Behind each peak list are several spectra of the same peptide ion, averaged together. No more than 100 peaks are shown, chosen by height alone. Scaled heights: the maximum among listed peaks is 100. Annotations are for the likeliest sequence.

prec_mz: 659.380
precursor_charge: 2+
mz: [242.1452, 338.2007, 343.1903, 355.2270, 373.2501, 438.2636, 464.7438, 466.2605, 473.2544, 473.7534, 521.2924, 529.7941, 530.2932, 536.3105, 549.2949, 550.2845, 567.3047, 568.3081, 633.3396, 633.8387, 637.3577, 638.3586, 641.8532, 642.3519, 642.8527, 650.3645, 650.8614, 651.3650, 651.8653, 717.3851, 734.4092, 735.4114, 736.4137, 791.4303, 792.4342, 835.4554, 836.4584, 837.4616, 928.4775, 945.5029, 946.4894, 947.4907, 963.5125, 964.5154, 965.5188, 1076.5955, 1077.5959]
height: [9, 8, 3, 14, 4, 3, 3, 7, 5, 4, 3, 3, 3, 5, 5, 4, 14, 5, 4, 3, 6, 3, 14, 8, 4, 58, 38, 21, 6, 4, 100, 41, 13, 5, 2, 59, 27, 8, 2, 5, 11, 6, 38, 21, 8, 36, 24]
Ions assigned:
b2: 242.1452
b3-NH3: 338.2007
LQT internal: 343.1903
b3: 355.2270
y3: 373.2501
b4-NH3: 466.2605
y8-H2O^2+: 473.2544
y8-H2O^2+ 13C: 473.7534
y9-H2O^2+: 529.7941
y9-NH3^2+: 530.2932
y4: 536.3105
b5-NH3: 567.3047
b5-NH3 13C: 568.3081
y5: 637.3577
y5 13C: 638.3586
precursor-H2O^2+: 650.3645
precursor-H2O^2+ 13C: 650.8614
precursor-H2O^2+ 13C2: 651.3650
precursor-H2O^2+ 13C3: 651.8653
y6-NH3: 717.3851
y6: 734.4092
y6 13C: 735.4114
y6 13C2: 736.4137
y7: 835.4554
y7 13C: 836.4584
y7 13C2: 837.4616
y8-NH3: 946.4894
y8-NH3 13C: 947.4907
y8: 963.5125
y8 13C: 964.5154
y8 13C2: 965.5188
y9: 1076.5955
y9 13C: 1077.5959
Assignment: QLLQTPTYVVR (almost certain, 99%)
PTMs: none | Matched intensity: 91% | Cleavages seen: 7 of 10 | Residues the ladder does not order: Q1-L2, V9-R11

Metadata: This sample is of Zea mays origin. Tandem mass spectra were obtained by CID.